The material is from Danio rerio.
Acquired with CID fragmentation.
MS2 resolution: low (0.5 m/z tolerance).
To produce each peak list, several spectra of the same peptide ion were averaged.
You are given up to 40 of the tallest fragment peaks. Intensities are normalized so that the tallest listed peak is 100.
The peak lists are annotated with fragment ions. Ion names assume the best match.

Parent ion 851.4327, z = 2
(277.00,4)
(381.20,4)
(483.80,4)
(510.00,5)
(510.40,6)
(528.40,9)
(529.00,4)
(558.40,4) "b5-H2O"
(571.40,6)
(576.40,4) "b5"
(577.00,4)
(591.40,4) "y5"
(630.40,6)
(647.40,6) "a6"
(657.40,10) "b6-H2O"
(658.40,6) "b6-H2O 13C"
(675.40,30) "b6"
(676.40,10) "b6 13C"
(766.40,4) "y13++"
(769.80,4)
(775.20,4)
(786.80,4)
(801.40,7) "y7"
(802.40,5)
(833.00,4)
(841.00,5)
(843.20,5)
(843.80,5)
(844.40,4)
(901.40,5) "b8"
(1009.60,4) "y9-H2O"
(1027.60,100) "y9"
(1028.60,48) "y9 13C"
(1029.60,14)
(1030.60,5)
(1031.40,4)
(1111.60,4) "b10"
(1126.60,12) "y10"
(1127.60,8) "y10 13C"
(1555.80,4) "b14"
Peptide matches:
* GLFEEVPEPLSEVEK | 0.90
Formula: C77H120N16O27
Calculated monoisotopic mass: 1700.8509 Da
Intensity explained: 70%
Bond coverage: 6 of 14
Residues the ladder does not order: G1-L2, F3-E5, P7-E8, P9-L10, S11-E14